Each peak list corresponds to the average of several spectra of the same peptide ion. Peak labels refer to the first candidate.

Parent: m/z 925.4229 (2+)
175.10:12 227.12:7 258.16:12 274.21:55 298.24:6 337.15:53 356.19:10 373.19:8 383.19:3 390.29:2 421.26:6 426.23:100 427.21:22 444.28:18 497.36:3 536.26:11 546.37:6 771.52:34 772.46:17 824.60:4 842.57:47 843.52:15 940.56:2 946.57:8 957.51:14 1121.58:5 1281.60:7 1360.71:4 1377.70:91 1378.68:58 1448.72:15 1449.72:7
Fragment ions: 175.10 y1; 274.21 y2; 771.52 y7; 842.57 y8; 957.51 y9; 1377.70 y12; 1448.72 y13; 824.60 y8-H2O; 940.56 y9-NH3; 1360.71 y12-NH3; 772.46 y7+i; 843.52 y8+i; 1378.68 y12+i; 1449.72 y13+i
Proposed peptide: AASTAAPC[+57.0215]YDAPEGVDVR (very likely)
Modifications: carbamidomethylation on C8
Molecular formula: C77H120N22O29S
Calculated mass: 1848.8312 Da
Share of listed intensity explained: 57%
Backbone bonds with an ion: 7 of 17
From protein: Malate synthase, glyoxysomal (LIP, P49081)
Protein's organism: Zea mays
Order not shown by the fragments: A1-A5, P7-Y9, P12-D16

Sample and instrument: Biological source: Zea mays. Fragmented using HCD. Low-resolution MS/MS; allow 0.5 m/z on fragment masses.